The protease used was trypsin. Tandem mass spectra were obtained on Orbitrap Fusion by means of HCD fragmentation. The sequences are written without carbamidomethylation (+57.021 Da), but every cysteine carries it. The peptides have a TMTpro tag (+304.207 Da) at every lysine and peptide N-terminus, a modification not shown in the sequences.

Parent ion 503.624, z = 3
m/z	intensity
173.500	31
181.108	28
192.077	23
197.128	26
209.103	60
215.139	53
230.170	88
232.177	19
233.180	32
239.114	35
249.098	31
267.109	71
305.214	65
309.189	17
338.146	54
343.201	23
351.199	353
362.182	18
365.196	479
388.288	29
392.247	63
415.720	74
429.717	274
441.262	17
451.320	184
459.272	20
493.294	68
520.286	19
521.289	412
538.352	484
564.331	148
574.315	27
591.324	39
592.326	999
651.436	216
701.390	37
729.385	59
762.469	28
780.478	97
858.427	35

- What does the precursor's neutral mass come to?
  The neutral mass is 1507.850 Da, from (m/z − 1.00728) × 3.

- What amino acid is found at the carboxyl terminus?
  Lysine (K)

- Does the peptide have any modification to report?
  No, none to report.

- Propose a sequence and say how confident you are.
  YQDFLSK 95%

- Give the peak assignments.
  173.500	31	n/a
181.108	28	n/a
192.077	23	n/a
197.128	26	n/a
209.103	60	n/a
215.139	53	n/a
230.170	88	n/a
232.177	19	n/a
233.180	32	n/a
239.114	35	n/a
249.098	31	n/a
267.109	71	n/a
305.214	65	whole tag
309.189	17	n/a
338.146	54	n/a
343.201	23	n/a
351.199	353	n/a
362.182	18	n/a
365.196	479	n/a
388.288	29	n/a
392.247	63	n/a
415.720	74	n/a
429.717	274	n/a
441.262	17	n/a
451.320	184	y1+
459.272	20	n/a
493.294	68	n/a
520.286	19	n/a
521.289	412	n/a
538.352	484	y2+
564.331	148	n/a
574.315	27	n/a
591.324	39	n/a
592.326	999	n/a
651.436	216	y3+
701.390	37	n/a
729.385	59	n/a
762.469	28	n/a
780.478	97	n/a
858.427	35	b4+

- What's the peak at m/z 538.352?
  m/z 538.352 = y2+; the last 2 residues (SK), charge 1+.